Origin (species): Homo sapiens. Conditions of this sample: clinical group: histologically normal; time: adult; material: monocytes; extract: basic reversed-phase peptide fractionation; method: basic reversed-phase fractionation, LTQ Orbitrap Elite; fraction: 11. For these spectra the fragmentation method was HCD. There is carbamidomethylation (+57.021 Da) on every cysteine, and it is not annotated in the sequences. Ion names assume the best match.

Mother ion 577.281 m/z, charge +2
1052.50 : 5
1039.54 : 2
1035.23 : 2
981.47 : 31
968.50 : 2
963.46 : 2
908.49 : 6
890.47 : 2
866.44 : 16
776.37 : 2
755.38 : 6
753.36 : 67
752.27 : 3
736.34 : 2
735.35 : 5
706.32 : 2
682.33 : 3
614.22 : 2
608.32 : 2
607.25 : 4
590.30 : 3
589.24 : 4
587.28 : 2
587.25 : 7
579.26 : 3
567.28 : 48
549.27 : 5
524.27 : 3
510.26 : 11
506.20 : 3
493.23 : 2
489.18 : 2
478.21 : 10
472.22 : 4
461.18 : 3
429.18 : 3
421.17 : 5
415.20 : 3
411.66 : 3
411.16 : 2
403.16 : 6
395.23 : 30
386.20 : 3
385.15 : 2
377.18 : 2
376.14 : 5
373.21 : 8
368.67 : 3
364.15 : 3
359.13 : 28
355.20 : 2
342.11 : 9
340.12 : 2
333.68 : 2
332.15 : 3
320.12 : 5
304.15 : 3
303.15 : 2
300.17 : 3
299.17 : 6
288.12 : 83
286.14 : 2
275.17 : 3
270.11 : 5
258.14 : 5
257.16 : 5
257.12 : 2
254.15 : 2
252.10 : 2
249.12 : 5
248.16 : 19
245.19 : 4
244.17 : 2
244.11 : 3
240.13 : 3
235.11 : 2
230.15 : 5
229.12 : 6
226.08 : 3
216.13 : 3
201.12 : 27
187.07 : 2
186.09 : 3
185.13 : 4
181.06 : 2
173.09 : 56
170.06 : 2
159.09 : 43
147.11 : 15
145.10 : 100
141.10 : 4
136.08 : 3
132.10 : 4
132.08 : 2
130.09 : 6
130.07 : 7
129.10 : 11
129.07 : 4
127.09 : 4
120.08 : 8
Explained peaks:
147.11,y1
248.16,y2
395.23,y3
510.26,y4
567.28,y5
753.36,y6
377.18,y6++
866.44,y7
981.47,y8
1052.50,y9
173.09,b2
288.12,b3
587.28,b5
129.10,y1-H2O
130.09,y1-NH3
230.15,y2-H2O
493.23,y4-NH3
549.27,y5-H2O
735.35,y6-H2O
736.34,y6-NH3
368.67,y6-NH3++
963.46,y8-H2O
270.11,b3-H2O
145.10,a2
187.07,internal-AD
201.12,internal-DI-CO
229.12,internal-DI
244.11,internal-WG
249.12,internal-FT
300.17,internal-IW
320.12,internal-GDF
359.13,internal-WGD
364.15,internal-DFT
415.20,internal-DIW
421.17,internal-GDFT
472.22,internal-DIWG
506.20,internal-WGDF
120.08,Imm-F
159.09,Imm-W
Leading candidate: TADIWGDFTK
Reliability: 0.99
Next best: none found
Elemental formula: C53H76N12O17
Matched intensity: 76%
Bonds covered: 9 of 9
Protein's organism: Homo sapiens
Observed mass: 1152.547 Da
Order not fixed by the main ion series: none